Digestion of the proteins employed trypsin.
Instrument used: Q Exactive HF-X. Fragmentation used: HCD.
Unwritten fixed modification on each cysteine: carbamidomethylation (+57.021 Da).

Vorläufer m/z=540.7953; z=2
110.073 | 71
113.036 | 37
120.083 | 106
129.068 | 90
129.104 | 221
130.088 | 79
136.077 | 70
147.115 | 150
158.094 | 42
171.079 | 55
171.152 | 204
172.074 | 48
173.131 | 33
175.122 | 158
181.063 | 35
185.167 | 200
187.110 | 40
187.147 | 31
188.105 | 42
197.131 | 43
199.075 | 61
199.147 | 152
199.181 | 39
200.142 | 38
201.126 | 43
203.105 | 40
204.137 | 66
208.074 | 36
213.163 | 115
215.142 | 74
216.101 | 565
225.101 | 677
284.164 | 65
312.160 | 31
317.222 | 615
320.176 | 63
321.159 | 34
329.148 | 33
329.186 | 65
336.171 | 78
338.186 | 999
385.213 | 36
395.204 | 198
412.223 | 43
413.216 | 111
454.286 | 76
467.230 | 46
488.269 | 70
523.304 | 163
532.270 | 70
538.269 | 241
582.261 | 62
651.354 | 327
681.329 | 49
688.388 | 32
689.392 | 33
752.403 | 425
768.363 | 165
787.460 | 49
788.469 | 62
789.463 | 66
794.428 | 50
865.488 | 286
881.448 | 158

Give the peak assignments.
mz,ion
136.077,imm. Y
158.094,y1-NH3
175.122,y1
187.147,int LT-CO
188.105,a2
197.131,int LT-H2O
199.075,b2-NH3
215.142,int LT
216.101,b2
312.160,b3-NH3
320.176,y2-H2O
321.159,y2-NH3
329.186,b3
338.186,y2
412.223,b4-H2O
467.230,y3
538.269,y4
651.354,y5
752.403,y6
865.488,y7

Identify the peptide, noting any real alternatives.
TNLTLAEYR
Probability correct: 99%

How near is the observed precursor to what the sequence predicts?
Computed m/z 540.7878, giving +13.8 ppm error.

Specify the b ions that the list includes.
b2 and b3.

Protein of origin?
HD domain-containing protein (CKN69_10995, A0A5F0MS25, Carnobacterium divergens), residues 160 to 168.

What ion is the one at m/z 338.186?
The ion y2 accounts for m/z 338.186: the last 2 residues (YR), charge 1+.